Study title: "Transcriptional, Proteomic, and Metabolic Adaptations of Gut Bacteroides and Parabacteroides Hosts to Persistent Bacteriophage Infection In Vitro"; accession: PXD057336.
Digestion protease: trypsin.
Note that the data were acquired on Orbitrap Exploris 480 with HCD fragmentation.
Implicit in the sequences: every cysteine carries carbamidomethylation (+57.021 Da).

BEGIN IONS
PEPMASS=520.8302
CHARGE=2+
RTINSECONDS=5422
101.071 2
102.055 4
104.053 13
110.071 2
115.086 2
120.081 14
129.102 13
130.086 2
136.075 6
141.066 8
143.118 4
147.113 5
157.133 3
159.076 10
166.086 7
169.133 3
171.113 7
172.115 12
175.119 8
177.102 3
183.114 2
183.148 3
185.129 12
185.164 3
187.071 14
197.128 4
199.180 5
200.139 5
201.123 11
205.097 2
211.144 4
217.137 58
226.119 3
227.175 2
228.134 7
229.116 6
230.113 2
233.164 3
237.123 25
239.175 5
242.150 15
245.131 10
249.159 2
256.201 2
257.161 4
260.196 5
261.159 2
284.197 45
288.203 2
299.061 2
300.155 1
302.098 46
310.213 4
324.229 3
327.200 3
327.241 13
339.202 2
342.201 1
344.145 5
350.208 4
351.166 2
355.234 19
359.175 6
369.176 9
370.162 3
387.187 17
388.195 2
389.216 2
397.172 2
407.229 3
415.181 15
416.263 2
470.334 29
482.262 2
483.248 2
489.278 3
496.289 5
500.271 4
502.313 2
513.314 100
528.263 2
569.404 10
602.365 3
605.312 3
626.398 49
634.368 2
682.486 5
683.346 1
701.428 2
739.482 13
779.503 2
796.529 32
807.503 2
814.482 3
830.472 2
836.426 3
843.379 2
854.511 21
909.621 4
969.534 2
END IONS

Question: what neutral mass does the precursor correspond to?
Neutral mass: 1039.646 Da; formula: (m/z − 1.00728) × 2.

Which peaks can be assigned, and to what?
m/z 147.113: y1
m/z 260.196: y2
m/z 470.334: y4
m/z 569.404: y5
m/z 682.486: y6
m/z 796.529: y7
m/z 909.621: y8
m/z 245.131: b2
m/z 359.175: b3
m/z 129.102: y1-H2O
m/z 130.086: y1-NH3
m/z 779.503: y7-NH3
m/z 217.137: a2
m/z 310.213: int. IVP
m/z 324.229: int. PIL
m/z 327.200: int. NIV
m/z 104.053: imm. M

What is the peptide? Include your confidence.
MINIVPILK
Match probability: 99%

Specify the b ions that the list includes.
b2 and b3.

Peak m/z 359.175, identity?
The ion at m/z 359.175 is b3, corresponding to the first 3 residues (MIN), charge 1+.

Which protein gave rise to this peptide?
Putative N-acetyltransferase YvbK (yvbK, A0A6N2XDD7, Bacteroides intestinalis), residues 1 to 9; number of other genes with the same peptide: 3.

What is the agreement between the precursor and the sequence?
The calculated value is m/z 520.8305, and the resulting error is -0.5 ppm.